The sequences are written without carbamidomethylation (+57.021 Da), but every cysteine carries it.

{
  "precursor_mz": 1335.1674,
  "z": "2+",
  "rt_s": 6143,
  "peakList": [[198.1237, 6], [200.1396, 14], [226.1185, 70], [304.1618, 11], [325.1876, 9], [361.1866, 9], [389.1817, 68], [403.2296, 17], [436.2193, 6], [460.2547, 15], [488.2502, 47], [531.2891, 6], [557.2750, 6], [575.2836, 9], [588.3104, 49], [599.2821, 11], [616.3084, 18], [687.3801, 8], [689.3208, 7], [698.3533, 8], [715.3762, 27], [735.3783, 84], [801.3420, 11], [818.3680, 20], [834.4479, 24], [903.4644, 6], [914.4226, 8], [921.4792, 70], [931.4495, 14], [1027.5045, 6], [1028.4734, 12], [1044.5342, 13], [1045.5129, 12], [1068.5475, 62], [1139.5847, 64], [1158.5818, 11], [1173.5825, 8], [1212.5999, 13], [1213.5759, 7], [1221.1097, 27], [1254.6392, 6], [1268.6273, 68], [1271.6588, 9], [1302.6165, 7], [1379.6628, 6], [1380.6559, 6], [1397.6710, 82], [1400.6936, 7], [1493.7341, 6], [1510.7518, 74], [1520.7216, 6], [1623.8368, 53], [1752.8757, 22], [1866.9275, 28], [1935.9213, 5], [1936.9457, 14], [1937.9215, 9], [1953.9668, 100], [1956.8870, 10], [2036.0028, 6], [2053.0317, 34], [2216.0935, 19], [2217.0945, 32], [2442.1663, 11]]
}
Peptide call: NLPQYVSNELLEEAFSVFGQVER picked at isotope +1 [0.90]
Chemical formula: C120H182N30O39 | Matched intensity: 88% | Backbone bonds with an ion: 20 of 22 | Taxon: Homo sapiens | Observed mass: 2668.320 Da (M+1 peak)
What each peak is: 1953.9668 y(17) | 735.3783 y(6) | 1397.6710 y(12) | 1510.7518 y(13) | 226.1185 int. PQ | 921.4792 y(8) | 389.1817 int. PQY | 1268.6273 y(11) | 1139.5847 y(10) | 1068.5475 y(9) | 1623.8368 y(14) | 588.3104 y(5) | 488.2502 int. PQYV | 2053.0317 y(18) | 2217.0945 y(19) isotope | 1866.9275 y(16) | 715.3762 b(6) | 1221.1097 y(21)++ | 834.4479 y(7) | 1752.8757 y(15) | 2216.0935 y(19) | 616.3084 b(5) | 403.2296 y(3) | 1936.9457 y(17)-NH3 | 200.1396 a(2) | 1212.5999 y(21)-NH3++ | 1028.4734 b(9)-NH3 | 1158.5818 b(10) | 304.1618 y(2) | 599.2821 b(5)-NH3 | 1271.6588 b(11) | 325.1876 b(3) | 575.2836 int. PQYVS | 687.3801 a(6) | 698.3533 b(6)-NH3 | 689.3208 int. PQYVSN | 1400.6936 b(12) | 1254.6392 b(11)-NH3 | 1380.6559 y(12)-NH3 | 531.2891 y(4) | 903.4644 y(8)-H2O | 436.2193 b(4)-NH3 | 1379.6628 y(12)-H2O | 198.1237 int. PQ-CO | 2036.0028 y(18)-NH3 | 1493.7341 y(13)-NH3

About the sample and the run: In terms of species, the sample is from Homo sapiens. Recorded for this sample: strain: U2OS; treatment: hydroxyurea; time: 2 h; extract: His10-SUMO-2 conjugate purification (denaturing). Digestion of the proteins employed trypsin. Fragmented using HCD.